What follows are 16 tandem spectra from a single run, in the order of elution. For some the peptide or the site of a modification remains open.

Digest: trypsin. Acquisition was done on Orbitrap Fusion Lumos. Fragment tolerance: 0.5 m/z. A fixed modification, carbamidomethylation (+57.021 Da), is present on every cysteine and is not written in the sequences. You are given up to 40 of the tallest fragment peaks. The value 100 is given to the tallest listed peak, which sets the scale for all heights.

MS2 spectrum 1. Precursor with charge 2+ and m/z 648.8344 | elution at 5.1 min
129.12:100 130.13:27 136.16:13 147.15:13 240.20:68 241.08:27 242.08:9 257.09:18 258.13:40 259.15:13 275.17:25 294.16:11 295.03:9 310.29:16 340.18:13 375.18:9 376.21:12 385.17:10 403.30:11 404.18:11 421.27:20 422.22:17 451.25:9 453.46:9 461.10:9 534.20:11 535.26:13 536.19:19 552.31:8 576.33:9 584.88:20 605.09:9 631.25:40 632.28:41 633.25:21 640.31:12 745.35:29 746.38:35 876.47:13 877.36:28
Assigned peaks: 129.12 (y1-H2O), 136.16 (Imm-Y), 147.15 (y1), 240.20 (b2-H2O), 257.09 (y2-H2O), 258.13 (b2), 275.17 (y2), 421.27 (b3), 534.20 (b4-H2O), 535.26 (b4-NH3), 552.31 (b4), 632.28 (y6), 633.25 (y6 iso1), 745.35 (y7), 876.47 (y8)
Top hit: EKYMIGNSVQK
Certainty: 0.98
Cleavages seen: 6 of 10

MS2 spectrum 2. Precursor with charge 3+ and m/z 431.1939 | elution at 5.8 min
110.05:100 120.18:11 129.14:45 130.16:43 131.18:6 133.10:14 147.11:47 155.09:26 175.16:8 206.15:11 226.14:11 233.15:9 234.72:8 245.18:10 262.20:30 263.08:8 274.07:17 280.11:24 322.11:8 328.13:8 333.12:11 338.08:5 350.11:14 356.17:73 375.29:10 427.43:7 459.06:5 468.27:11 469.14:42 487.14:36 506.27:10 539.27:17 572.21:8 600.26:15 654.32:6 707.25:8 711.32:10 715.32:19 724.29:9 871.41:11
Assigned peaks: 110.05 (Imm-H), 120.18 (Imm-F), 133.10 (a1), 175.16 (y1), 206.15 (y3++), 234.72 (y4++), 274.07 (y2), 280.11 (a2), 328.13 (y6++), 356.17 (y7++), 468.27 (y4), 539.27 (y5), 654.32 (y6), 711.32 (y7), 871.41 (y8)
Top hit: CFICGDAGHVR
Certainty: 0.99
Cleavages seen: 8 of 10

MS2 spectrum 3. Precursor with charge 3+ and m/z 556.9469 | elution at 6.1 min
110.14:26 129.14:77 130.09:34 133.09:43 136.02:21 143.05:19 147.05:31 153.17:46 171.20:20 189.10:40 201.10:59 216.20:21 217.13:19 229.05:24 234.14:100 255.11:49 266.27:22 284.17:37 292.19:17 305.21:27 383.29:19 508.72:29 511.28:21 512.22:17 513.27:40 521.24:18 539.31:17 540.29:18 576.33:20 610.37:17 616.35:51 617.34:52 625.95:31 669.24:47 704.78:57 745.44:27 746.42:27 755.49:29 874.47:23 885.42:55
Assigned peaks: 129.14 (y1-H2O), 133.09 (a1), 136.02 (Imm-Y), 147.05 (y1), 153.17 (y3++), 216.20 (y2-H2O), 234.14 (y2), 292.19 (y8+++), 305.21 (y3), 616.35 (y6), 669.24 (y12++), 704.78 (y13++), 745.44 (y7)
Top hit: CTASVNYKEPTLASK
Certainty: 0.99
Cleavages seen: 8 of 14

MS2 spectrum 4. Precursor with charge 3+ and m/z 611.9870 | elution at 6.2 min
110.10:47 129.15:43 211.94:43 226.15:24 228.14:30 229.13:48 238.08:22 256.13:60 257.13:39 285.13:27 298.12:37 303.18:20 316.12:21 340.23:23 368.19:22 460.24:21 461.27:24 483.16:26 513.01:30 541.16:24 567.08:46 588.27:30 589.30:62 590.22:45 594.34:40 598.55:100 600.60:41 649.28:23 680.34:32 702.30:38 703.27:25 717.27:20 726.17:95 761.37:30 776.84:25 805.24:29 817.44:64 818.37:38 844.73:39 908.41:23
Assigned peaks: 110.10 (Imm-H), 226.15 (b2), 340.23 (b11+++), 460.24 (y4), 567.08 (b12++), 589.30 (y5), 598.55 (y11++), 649.28 (y12++), 702.30 (y6), 726.17 (y14++), 776.84 (y15++), 805.24 (y16++), 817.44 (y7), 818.37 (y7 iso1)
Top hit: KPGTPGTPGSHDLETALR
Certainty: 0.99
Cleavages seen: 9 of 17

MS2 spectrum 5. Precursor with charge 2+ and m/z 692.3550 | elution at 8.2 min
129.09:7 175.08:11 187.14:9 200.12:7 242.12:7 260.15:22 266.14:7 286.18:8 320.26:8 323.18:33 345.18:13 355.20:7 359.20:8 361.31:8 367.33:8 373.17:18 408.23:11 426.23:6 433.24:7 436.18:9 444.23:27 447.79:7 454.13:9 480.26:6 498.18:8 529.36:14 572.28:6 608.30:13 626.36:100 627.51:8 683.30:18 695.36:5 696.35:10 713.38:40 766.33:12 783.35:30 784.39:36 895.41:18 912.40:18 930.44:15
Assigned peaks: 175.08 (y1), 323.18 (b3-H2O), 355.20 (y3-H2O), 373.17 (y3), 436.18 (b4-H2O), 444.23 (y4), 454.13 (b4), 683.30 (prec-H2O++), 696.35 (y6), 766.33 (y7-NH3), 783.35 (y7), 912.40 (y8-H2O or a8), 930.44 (y8)
Top hit: EPNLFSHDAVVR
Certainty: 0.99
Cleavages seen: 6 of 11

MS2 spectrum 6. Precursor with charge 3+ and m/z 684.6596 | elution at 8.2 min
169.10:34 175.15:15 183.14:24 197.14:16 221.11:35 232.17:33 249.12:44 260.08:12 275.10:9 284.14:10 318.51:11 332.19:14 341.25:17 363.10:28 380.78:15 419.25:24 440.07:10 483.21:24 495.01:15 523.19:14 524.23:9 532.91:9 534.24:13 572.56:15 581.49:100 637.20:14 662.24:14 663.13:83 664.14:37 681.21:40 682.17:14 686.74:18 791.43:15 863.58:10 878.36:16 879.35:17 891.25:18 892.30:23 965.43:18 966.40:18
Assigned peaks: 175.15 (y1), 221.11 (a2), 249.12 (b2), 341.25 (b6++), 363.10 (b3), 419.25 (y3), 483.21 (y8++), 495.01 (b9++), 523.19 (b4), 532.91 (y9++), 534.24 (y4), 581.49 (y10++), 662.24 (y5), 663.13 (b6-H2O), 664.14 (b6-H2O iso1), 681.21 (b6), 682.17 (b6 iso1), 686.74 (b13-H2O++ or y12++), 791.43 (y6), 878.36 (y7), 891.25 (b8), 965.43 (y8)
Top hit: [Gln->pyro-Glu]-QHNCGTPLPVSSEKDMIR
Certainty: 0.99
Cleavages seen: 13 of 17

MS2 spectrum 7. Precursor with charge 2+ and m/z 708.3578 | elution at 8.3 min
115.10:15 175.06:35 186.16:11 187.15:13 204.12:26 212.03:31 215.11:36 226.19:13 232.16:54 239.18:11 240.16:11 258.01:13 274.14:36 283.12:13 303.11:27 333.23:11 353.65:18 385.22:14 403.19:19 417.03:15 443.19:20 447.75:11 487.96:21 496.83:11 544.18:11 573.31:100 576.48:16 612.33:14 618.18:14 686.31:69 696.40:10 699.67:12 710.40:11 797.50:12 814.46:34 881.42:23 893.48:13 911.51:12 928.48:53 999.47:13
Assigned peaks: 175.06 (y1), 204.12 (a2), 232.16 (b2), 274.14 (y2), 303.11 (b3), 385.22 (y3-H2O), 403.19 (y3), 417.03 (b4), 573.31 (y5), 686.31 (y6), 814.46 (y7), 928.48 (y8), 999.47 (y9)
Top hit: ACANANQLGLEVR
Certainty: 0.99
Cleavages seen: 10 of 12

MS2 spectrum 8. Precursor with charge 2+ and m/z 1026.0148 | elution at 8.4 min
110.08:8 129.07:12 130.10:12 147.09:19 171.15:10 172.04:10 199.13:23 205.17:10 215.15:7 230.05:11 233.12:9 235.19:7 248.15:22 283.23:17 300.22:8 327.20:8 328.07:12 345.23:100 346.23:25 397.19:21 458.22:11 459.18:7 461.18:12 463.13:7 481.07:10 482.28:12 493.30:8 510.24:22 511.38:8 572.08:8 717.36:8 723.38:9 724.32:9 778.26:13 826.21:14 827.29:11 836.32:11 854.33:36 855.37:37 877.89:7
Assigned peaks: 110.08 (Imm-H), 129.07 (y1-H2O), 147.09 (y1), 205.17 (a2), 215.15 (b2-H2O), 233.12 (b2), 248.15 (y2), 327.20 (y3-H2O), 328.07 (b3-H2O or y3-NH3), 345.23 (y3), 458.22 (y4), 461.18 (b4), 717.36 (b6), 836.32 (b7-H2O), 854.33 (b7)
Top hit: MTLDQQHIETPGQNIPTK
Certainty: 0.99
Cleavages seen: 8 of 17

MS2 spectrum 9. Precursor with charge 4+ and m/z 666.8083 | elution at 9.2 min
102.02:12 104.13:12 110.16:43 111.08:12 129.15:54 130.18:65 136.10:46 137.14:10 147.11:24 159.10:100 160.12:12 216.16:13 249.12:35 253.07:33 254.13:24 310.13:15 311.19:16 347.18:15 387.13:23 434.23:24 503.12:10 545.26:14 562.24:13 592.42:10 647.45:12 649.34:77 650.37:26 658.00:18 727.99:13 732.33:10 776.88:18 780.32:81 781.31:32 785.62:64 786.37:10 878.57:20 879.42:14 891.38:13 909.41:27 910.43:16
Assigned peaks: 104.13 (Imm-M), 129.15 (y1-H2O), 136.10 (Imm-Y), 147.11 (y1), 159.10 (Imm-W), 249.12 (a2), 347.18 (y3), 387.13 (b3-H2O), 434.23 (y4), 545.26 (y5-NH3), 562.24 (y5), 592.42 (b10++), 649.34 (y6 or b5), 727.99 (b13++), 732.33 (y13-H2O++), 780.32 (y7), 781.31 (y7 iso1), 785.62 (b14++), 878.57 (b15++), 891.38 (y8-H2O), 909.41 (y8), 910.43 (y8 iso1)
Top hit: YLKDESGFKDPSSDWEMSQSSIK
Certainty: 0.99
Cleavages seen: 9 of 22

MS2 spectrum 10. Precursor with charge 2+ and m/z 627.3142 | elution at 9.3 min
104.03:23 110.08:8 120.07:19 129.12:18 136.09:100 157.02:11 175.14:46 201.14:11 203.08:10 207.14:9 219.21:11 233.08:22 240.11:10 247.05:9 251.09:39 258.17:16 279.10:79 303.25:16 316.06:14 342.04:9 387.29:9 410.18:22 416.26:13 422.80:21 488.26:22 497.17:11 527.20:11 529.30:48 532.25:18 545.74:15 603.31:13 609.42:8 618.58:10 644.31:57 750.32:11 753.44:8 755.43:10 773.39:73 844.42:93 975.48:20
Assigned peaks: 104.03 (Imm-M), 157.02 (y1-H2O), 175.14 (y1), 251.09 (a2), 279.10 (b2), 303.25 (y2), 387.29 (y6++), 410.18 (b3), 416.26 (y3), 422.80 (y7++), 488.26 (y8++), 529.30 (y4), 545.74 (y9++), 618.58 (prec-H2O++), 644.31 (y5), 755.43 (y6-H2O), 773.39 (y6), 844.42 (y7), 975.48 (y8)
Top hit: YDMAEDLLKR
Certainty: 0.99
Cleavages seen: 9 of 9

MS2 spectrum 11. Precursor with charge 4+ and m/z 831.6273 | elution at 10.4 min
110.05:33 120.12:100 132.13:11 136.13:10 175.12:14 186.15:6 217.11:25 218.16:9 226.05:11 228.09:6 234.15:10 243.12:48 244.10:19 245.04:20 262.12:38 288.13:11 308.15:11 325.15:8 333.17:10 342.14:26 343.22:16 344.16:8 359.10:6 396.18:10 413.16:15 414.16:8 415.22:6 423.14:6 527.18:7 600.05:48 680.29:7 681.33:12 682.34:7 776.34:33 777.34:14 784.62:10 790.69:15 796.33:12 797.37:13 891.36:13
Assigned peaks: 110.05 (Imm-H), 120.12 (Imm-F), 136.13 (Imm-Y), 175.12 (y1), 234.15 (a2), 245.04 (b2-NH3), 262.12 (b2), 288.13 (y2), 333.17 (b3), 600.05 (y11++), 776.34 (y7), 777.34 (y7 iso1), 891.36 (y8)
Top hit: FNADSGYSIHSDSESQAETVHGLDGCASLLR
Certainty: 0.90
Cleavages seen: 7 of 30

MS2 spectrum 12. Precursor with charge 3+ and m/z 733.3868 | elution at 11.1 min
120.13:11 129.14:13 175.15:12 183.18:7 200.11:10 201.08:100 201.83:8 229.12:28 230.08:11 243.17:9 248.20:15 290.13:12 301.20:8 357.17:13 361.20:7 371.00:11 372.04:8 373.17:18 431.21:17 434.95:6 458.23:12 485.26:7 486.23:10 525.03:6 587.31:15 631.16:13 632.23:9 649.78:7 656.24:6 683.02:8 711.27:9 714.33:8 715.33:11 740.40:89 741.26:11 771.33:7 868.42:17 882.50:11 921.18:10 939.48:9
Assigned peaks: 120.13 (Imm-F), 175.15 (y1), 201.08 (a2), 229.12 (b2), 431.21 (y3), 434.95 (y7++), 649.78 (y11++), 714.33 (y12++), 740.40 (y6), 741.26 (y6 iso1), 771.33 (b7), 868.42 (y7), 921.18 (y16++), 939.48 (y8)
Top hit: DLEGENIEIVFAKPPDQKR
Certainty: 0.99
Cleavages seen: 9 of 18

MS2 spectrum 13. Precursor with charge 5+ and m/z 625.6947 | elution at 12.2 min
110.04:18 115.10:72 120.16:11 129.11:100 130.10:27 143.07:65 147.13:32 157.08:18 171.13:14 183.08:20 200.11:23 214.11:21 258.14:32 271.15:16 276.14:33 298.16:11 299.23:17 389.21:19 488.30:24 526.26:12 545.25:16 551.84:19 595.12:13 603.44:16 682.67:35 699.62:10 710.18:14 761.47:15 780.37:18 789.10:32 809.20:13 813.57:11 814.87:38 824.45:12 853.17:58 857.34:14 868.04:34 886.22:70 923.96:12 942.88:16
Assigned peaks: 110.04 (Imm-H), 115.10 (a2), 120.16 (Imm-F), 129.11 (y1-H2O), 143.07 (b2), 147.13 (y1), 200.11 (b3), 258.14 (y2-H2O), 271.15 (a4), 276.14 (y2), 299.23 (b4), 389.21 (y3), 488.30 (y4), 551.84 (y9++), 603.44 (y5), 761.47 (y19+++), 789.10 (y13++), 814.87 (y20+++ or b16-H2O++), 824.45 (y14++), 853.17 (y21+++), 868.04 (y15++), 886.22 (y22+++), 942.88 (y24+++)
Top hit: AAGVGLVDCHCHLSAPDFDRDLDDVLEK
Certainty: 0.99
Cleavages seen: 15 of 27

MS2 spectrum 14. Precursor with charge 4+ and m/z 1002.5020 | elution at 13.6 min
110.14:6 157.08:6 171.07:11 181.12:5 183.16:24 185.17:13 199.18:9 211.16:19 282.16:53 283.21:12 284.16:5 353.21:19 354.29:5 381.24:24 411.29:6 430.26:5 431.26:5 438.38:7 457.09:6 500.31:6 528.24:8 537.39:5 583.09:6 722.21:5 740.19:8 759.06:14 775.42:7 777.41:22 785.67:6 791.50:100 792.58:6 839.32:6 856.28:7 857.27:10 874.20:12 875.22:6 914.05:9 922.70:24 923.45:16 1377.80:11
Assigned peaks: 110.14 (Imm-H), 157.08 (y1-H2O), 430.26 (y4), 457.09 (b5-H2O), 759.06 (y20+++), 775.42 (b9), 791.50 (y21+++), 856.28 (b10-H2O), 857.27 (b10-NH3), 874.20 (b10 or y15++), 922.70 (y16++)
Top hit: ENSGSGSVGVPIAVPTPSPPSVFPGHPVQFYSMNRPASR
Certainty: 0.60

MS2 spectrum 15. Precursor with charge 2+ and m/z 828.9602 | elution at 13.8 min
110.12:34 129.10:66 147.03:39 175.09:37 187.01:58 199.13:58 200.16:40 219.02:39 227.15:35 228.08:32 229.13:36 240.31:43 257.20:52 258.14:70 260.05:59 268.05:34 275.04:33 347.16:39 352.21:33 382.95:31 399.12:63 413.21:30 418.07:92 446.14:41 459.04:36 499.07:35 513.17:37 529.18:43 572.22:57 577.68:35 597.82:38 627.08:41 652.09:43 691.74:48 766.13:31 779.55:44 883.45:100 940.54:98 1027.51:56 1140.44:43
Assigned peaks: 175.09 (y1), 187.01 (b2), 446.14 (b4), 572.22 (y5), 779.55 (y15++), 883.45 (y8), 940.54 (y9), 1027.51 (y10), 1140.44 (y11)
Top hit: VSMQALSGPTLLGLNR
Certainty: 0.99
Cleavages seen: 9 of 15

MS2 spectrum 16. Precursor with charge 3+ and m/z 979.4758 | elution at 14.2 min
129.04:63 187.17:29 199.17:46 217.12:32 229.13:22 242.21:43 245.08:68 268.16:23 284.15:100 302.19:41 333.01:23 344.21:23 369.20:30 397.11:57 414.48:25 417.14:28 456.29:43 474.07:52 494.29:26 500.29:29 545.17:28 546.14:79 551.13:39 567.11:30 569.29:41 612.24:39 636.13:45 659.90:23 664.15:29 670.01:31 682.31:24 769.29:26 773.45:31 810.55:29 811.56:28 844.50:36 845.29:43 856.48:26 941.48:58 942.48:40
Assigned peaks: 129.04 (y1-H2O), 187.17 (y3++), 242.21 (b2), 474.07 (y4), 545.17 (y5), 612.24 (b5), 773.45 (y7), 844.50 (y8), 856.48 (b7-H2O), 941.48 (y9), 942.48 (y9 iso1)
Top hit: LKLEQDM[Oxidation]TTVDEGDEGSMPADIATLLK
Certainty: 0.45
Next best: LKLEQDMTTVDEGDEGSM[Oxidation]PADIATLLK 0.40
Localization is not certain.